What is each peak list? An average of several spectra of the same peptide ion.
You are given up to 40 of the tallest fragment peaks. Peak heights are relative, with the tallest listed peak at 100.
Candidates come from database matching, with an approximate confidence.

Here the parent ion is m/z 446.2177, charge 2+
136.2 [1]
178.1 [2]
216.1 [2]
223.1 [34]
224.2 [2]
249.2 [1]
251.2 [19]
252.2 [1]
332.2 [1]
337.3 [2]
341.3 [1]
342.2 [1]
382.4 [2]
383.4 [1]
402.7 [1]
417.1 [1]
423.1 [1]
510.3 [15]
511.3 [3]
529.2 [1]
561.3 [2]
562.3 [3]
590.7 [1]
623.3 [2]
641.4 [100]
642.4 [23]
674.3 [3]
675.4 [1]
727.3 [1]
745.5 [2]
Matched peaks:
510.3  y4
641.4  y5
251.2  b2
382.4  b3
223.1  a2
511.3  y4 iso1
642.4  y5 iso1
Putative peptide: SYMSYIK
Match probability: 0.99
Calculated mass: 890.4208 Da | Protein: Translationally-controlled tumor protein homolog (p23fy, Q10344) | Position in protein: 83-89 | Order not shown by the fragments: S1-Y2, S4-K7

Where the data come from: The specimen is from Schizosaccharomyces pombe. Precursor fragmentation: CID. Low-resolution MS/MS; allow 0.5 m/z on fragment masses.